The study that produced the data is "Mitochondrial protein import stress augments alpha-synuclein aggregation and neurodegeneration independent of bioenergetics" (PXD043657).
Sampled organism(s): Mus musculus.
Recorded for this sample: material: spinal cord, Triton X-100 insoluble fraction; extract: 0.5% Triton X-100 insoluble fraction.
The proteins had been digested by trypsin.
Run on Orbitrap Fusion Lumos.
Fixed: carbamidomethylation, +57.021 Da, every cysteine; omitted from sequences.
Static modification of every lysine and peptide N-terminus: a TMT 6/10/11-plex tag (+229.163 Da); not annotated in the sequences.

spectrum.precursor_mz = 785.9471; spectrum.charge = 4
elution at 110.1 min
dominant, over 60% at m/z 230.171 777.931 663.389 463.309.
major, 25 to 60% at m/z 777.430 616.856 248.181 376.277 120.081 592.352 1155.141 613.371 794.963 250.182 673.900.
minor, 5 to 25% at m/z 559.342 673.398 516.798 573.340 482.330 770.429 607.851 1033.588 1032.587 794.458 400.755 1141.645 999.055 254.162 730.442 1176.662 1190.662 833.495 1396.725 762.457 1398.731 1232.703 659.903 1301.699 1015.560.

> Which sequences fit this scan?
- LRMPTFGLSLLEPRPSGPEAVAESK, 99%

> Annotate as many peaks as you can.
* 376.28 = y1
* 463.31 = y2
* 592.35 = y3
* 663.39 = y4
* 762.46 = y5
* 833.50 = y6
* 777.43 = y13++
* 250.18 = b2++
* 1032.59 = b7
* 516.80 = b7++
* 573.34 = b8++
* 1232.70 = b9
* 616.86 = b9++
* 673.40 = b10++
* 794.46 = b12++
* 482.33 = b2-NH3
* 613.37 = b3-NH3
* 1015.56 = b7-NH3
* 607.85 = b9-H2O++
* 254.16 = internal-PR
* 120.08 = immonium F
* 230.17 = tag ion
* 673.90 = b10++ isotope
* 777.93 = y13++ isotope
* 794.96 = b12++ isotope
* 1033.59 = b7 isotope

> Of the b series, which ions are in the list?
b2, b7, b8, b9, b10 and b12.

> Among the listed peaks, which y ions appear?
y1, y2, y3, y4, y5, y6 and y13.

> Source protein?
Periaxin (Prx, O55103), residues 391 to 415.